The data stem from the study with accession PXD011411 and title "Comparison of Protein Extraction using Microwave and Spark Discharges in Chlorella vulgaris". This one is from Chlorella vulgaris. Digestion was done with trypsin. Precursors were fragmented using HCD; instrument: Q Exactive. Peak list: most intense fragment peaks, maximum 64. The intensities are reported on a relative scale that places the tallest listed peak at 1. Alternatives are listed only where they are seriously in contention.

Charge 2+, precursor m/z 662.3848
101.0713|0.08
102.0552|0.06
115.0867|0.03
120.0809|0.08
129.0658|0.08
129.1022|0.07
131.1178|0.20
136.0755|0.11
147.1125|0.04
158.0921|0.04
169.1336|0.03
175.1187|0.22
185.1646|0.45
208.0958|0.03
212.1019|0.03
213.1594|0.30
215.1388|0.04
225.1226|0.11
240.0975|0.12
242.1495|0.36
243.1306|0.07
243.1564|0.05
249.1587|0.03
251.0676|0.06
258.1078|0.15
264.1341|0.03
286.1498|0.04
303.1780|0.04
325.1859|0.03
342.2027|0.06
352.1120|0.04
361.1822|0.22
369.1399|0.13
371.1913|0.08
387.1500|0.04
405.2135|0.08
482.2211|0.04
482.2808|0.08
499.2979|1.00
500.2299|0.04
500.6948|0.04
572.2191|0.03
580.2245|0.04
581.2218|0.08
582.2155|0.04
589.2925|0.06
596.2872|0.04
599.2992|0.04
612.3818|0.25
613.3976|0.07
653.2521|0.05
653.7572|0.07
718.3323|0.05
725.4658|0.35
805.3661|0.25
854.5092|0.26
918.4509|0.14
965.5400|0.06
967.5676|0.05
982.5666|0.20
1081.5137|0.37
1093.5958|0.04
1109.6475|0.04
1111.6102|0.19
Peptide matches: {"VLEQELIPVQR": 0.99}
Modified residues: none | Molecular formula: C59H102N16O18 | Theoretical neutral mass: 1322.7558 Da | Mass error: -0.6 ppm | Intensity explained: 56% | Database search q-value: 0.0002
Peak identities: 101.07 is immonium Q | 102.06 is immonium E | 158.09 is y1-NH3 | 175.12 is y1 | 185.16 is a2 | 213.16 is b2 | 240.10 is internal EQ-H2O | 258.11 is internal EQ | 286.15 is y2-NH3 | 303.18 is y2 | 325.19 is internal PVQ | 342.20 is b3 | 369.14 is internal EQE-H2O | 371.19 is internal LEQ | 387.15 is internal EQE | 499.30 is y4 | 599.30 is b5 | 612.38 is y5 | 725.47 is y6 | 854.51 is y7 | 965.54 is y8-NH3 | 982.57 is y8 | 1093.60 is y9-H2O | 1111.61 is y9
Likely co-fragmented peptide: IQYLSELDGER (2+, m/z 661.83): 242.15 is b2 | 361.18 is y3 | 405.21 is b3 | 589.29 is y5 | 718.33 is y6 | 805.37 is y7 | 918.45 is y8 | 1081.51 is y9